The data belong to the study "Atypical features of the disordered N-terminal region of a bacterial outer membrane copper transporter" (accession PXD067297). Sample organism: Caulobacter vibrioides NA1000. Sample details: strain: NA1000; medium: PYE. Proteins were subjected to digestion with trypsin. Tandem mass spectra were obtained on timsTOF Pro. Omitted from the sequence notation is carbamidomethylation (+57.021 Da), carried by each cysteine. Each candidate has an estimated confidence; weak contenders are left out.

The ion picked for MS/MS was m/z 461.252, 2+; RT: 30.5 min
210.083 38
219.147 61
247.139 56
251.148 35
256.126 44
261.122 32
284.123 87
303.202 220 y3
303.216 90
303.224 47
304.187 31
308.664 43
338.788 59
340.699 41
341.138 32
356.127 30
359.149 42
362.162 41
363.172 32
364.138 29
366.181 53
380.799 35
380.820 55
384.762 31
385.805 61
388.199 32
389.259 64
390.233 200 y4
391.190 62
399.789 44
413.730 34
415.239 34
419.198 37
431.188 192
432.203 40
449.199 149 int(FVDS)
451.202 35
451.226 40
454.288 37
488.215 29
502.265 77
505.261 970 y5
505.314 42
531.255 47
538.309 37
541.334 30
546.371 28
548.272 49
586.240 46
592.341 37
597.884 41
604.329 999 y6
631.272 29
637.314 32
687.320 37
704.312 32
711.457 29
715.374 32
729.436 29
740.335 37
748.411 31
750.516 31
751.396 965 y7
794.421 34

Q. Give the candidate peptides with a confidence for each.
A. {"GLFVDSVGK": "confident, 99%"}

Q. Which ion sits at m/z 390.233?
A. That's y4 at m/z 390.233, in other words the last 4 residues (SVGK), charge 1+.